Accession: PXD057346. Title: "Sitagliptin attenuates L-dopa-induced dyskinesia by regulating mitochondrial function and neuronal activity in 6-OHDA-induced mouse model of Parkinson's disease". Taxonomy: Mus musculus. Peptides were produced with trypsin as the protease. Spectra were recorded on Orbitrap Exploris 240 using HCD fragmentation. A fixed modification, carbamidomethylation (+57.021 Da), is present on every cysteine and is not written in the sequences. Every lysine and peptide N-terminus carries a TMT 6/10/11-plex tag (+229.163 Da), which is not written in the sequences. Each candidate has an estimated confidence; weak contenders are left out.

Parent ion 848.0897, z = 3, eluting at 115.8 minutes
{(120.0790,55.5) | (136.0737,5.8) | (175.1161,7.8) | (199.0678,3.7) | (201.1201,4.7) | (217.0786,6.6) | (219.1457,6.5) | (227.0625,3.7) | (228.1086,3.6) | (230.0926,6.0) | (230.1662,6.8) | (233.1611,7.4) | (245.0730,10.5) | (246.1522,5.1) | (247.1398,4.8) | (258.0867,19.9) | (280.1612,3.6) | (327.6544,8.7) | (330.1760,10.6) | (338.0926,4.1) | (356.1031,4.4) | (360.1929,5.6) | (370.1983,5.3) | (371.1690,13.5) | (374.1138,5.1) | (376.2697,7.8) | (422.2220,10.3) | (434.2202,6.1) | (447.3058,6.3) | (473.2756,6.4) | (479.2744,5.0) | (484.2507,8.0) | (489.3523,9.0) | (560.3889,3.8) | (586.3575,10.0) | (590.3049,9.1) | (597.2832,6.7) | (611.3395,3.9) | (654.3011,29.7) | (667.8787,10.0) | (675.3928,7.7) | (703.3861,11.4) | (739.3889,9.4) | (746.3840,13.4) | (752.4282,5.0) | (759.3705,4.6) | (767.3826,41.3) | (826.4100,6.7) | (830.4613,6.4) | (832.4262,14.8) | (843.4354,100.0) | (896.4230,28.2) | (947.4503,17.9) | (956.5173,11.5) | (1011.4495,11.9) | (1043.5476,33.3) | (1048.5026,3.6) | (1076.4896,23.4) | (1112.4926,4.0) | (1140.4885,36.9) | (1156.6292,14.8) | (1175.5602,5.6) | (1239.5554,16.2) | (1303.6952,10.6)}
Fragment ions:
- y1 +R, 175.1161
- y2 +A, 246.1522
- y3 +N, 360.1929
- y4 +L, 473.2756
- y5 +I, 586.3575
- y6 +C, 746.3840
- y7 +P, 843.4354
- y7²⁺, 422.2220
- y8 +L, 956.5173
- y9 +S, 1043.5476
- y10 +L, 1156.6292
- y11 +F, 1303.6952
- b2 +GM[+15.9949], 434.2202
- b3 +Y, 597.2832
- b4 +G, 654.3011
- b5 +I, 767.3826
- b6 +E, 896.4230
- b7 +N[+0.9840], 1011.4495
- b8 +E, 1140.4885
- b9 +V, 1239.5554
- y7-NH3, 826.4100
- b4-CH4SO, 590.3049
- b5-CH4SO, 703.3861
- b6-CH4SO, 832.4262
- b7-CH4SO, 947.4503
- b8-CH4SO, 1076.4896
- b9-CH4SO, 1175.5602
- a5, 739.3889
- a8, 1112.4926
- int LS, 201.1201
- int EN[+0.9840]-CO, 217.0786
- int VF-CO, 219.1457
- int EN[+0.9840]-H2O, 227.0625
- int PC-CO, 230.0926
- int EN[+0.9840], 245.0730
- int VF, 247.1398
- int PC, 258.0867
- int EN[+0.9840]E-H2O, 356.1031
- int LPC, 371.1690
- int EN[+0.9840]E, 374.1138
- int LPCI, 484.2507
- imm F, 120.0790
- imm Y, 136.0737
- intact tag, 230.1662
First choice: GM[+15.9949]YGIEN[+0.9840]EVFLSLPCILNAR
ID confidence: high, 99%
Mods: oxidation on M2 and deamidation on N7
Chemical formula: C110[13C]4H181N26[15N]O34S2
Monoisotopic mass: 2541.2810 Da
Matched intensity: 85%
Protein match: L-lactate dehydrogenase B chain (Ldhb, P16125)
Location: 280-299
Species: Mus musculus
Stretches of unproven order: G1-M2